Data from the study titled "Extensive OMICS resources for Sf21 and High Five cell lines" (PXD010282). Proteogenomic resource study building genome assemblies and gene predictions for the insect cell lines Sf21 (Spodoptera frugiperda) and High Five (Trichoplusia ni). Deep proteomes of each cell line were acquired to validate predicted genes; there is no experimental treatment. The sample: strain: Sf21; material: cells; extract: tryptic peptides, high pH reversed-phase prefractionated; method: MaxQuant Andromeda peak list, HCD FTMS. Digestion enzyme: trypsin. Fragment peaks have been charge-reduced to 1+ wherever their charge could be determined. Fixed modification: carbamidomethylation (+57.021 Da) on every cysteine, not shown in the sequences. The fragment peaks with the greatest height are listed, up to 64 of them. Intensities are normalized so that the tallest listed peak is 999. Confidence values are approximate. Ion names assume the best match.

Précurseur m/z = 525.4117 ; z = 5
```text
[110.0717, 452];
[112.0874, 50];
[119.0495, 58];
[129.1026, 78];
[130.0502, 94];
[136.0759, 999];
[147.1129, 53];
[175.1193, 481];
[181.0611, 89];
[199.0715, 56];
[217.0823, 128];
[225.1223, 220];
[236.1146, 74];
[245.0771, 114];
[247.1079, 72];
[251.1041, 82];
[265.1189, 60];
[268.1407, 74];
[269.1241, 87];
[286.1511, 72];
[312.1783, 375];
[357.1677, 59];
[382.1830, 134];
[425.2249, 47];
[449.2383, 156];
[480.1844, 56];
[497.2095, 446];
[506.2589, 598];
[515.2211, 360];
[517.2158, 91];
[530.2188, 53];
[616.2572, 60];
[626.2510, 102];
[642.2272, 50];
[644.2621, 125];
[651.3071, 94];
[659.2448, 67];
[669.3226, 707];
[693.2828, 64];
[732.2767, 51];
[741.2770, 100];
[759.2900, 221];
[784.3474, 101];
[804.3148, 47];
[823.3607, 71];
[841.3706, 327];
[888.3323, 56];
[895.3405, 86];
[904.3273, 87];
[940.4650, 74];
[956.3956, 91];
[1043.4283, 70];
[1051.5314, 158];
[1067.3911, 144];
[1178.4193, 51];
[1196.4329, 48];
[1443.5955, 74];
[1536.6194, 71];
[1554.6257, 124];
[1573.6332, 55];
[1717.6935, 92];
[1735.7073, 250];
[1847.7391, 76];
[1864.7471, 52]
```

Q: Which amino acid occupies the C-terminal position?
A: Arginine, symbol R.

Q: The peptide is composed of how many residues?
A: 21 residues long.

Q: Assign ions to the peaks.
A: imm(H) = 110.07, imm(R-NH3) = 112.09, imm(Y) = 136.08, y1 = 175.12, internal DE-CO = 217.08, y3^2+ = 225.12, internal DE = 245.08, b2-H2O = 268.14, b2-NH3 = 269.12, b2 = 286.15, y2 = 312.18, b3-H2O = 382.18, y3 = 449.24, b4-H2O = 497.21, y4 = 506.26, b4 = 515.22, internal ERED = 530.22, b5-H2O = 626.25, b5 = 644.26, y5 = 669.32, b6-H2O = 741.28, b6 = 759.29, y6 = 784.35, y7-H2O = 823.36, y7 = 841.37, b7 = 888.33, y8 = 956.40, y9 = 1043.43, y12 = 1443.60, y13-H2O = 1554.63, y14-H2O = 1717.69, y14 = 1735.71, y15 = 1864.75

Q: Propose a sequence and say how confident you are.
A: {"ERNDEDEYEREDSDGDYGHHR": "99%"}